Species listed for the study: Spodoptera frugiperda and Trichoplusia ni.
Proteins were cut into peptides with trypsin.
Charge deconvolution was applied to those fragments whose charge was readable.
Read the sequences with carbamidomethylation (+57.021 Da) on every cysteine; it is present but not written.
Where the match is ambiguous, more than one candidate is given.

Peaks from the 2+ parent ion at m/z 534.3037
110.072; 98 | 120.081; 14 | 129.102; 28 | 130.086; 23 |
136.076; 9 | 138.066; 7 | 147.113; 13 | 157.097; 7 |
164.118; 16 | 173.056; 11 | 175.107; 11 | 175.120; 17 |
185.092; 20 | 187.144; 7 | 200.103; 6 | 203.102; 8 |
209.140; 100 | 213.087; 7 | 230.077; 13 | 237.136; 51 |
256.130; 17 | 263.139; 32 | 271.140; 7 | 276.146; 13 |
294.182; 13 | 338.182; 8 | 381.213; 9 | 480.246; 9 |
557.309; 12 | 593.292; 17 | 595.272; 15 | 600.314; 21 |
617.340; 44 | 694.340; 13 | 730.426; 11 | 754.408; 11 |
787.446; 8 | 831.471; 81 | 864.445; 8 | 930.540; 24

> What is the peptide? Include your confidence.
HVTLPPTFR
P(correct): 0.99
Could also be: n/a

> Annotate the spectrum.
110.072: imm. H, 120.081: imm. F, 175.120: y1, 209.140: a2, 237.136: b2, 338.182: b3, 600.314: y5-NH3, 617.340: y5, 730.426: y6, 831.471: y7, 930.540: y8

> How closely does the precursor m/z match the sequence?
Calc. m/z 534.3035, error +0.5 ppm.

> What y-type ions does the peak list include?
y1, y5, y6, y7 and y8.

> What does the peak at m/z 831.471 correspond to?
The ion y7 gives the peak at m/z 831.471; it corresponds to the last 7 residues (TLPPTFR), charge 1+.